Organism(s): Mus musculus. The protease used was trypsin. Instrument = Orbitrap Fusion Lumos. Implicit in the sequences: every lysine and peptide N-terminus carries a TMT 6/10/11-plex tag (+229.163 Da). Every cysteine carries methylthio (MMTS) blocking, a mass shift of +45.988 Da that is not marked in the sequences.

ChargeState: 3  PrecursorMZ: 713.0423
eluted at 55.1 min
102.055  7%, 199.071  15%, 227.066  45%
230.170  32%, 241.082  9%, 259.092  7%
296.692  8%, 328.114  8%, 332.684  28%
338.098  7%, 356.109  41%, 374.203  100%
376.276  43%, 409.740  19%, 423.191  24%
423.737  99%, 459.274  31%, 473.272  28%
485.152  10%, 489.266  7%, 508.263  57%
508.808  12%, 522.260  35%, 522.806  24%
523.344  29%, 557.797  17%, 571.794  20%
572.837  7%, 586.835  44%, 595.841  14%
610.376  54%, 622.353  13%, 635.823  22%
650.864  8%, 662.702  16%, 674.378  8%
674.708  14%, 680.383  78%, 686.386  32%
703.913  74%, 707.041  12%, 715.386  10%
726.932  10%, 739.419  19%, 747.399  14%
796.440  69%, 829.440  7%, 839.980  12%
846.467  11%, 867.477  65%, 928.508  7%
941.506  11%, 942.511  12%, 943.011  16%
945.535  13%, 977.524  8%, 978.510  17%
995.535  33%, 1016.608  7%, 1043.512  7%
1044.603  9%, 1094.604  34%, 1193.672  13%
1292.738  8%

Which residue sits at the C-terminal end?
K = lysine.

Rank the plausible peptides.
#1 YRDT[+79.9663]VVVQAGESFK (prob. 0.98)

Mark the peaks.
376.276: y1 | 523.344: y2 | 610.376: y3 | 739.419: y4 | 796.440: y5 | 867.477: y6 | 995.535: y7 | 1094.604: y8 | 1193.672: y9 | 1292.738: y10 | 332.684: b3^2 | 423.191: b4^2 | 1043.512: b6 | 522.260: b6^2 | 571.794: b7^2 | 635.823: b8^2 | 977.524: y7-H2O | 978.510: y7-NH3 | 489.266: y7-H2O^2 | 747.399: b4-H3PO4 | 374.203: b4-H3PO4^2 | 846.467: b5-H3PO4 | 423.737: b5-H3PO4^2 | 945.535: b6-H3PO4 | 473.272: b6-H3PO4^2 | 1044.603: b7-H3PO4 | 522.806: b7-H3PO4^2 | 586.835: b8-H3PO4^2 | 622.353: b9-H3PO4^2 | 650.864: b10-H3PO4^2 | 715.386: b11-H3PO4^2 | 680.383: precursor-H3PO4^3 | 707.041: precursor-H2O^3 | 102.055: E immonium | 230.170: cleaved tag